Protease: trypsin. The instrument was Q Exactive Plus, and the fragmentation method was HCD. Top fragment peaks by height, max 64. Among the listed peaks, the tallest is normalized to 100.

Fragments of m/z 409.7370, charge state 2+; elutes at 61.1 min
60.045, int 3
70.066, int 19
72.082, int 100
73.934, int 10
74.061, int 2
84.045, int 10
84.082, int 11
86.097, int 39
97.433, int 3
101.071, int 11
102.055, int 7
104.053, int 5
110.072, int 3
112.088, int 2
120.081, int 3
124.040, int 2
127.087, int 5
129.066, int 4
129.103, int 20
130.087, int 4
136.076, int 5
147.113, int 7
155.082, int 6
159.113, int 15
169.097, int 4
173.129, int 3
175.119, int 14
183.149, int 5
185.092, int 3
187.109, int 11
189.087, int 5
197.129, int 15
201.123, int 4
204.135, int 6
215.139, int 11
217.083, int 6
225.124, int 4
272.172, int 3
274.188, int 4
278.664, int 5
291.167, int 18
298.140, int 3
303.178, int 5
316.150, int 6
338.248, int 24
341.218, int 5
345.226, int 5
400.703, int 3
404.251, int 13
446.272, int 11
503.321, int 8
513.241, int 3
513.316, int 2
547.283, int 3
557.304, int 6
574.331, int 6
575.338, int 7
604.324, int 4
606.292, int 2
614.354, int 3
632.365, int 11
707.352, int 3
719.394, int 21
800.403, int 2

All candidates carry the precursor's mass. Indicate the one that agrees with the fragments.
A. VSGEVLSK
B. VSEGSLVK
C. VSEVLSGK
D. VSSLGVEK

C

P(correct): 99%
Marked peaks: imm. V = 72.08, imm. L/I = 86.10, y7 = 719.39, y1-18 = 129.10, y3 = 291.17, a2 = 159.11, y4 = 404.25, imm. K-17 = 84.08, b2 = 187.11, y6 = 632.37, imm. E-18 = 84.05, y5 = 503.32, y1 = 147.11, imm. E = 102.06, y2 = 204.14, internal SE = 217.08, b3 = 316.15, internal SE-28 = 189.09, internal LS = 201.12, y1-17 = 130.09, b2-18 = 169.10, imm. S = 60.05, internal LS-28 = 173.13, b3-18 = 298.14, y6-18 = 614.35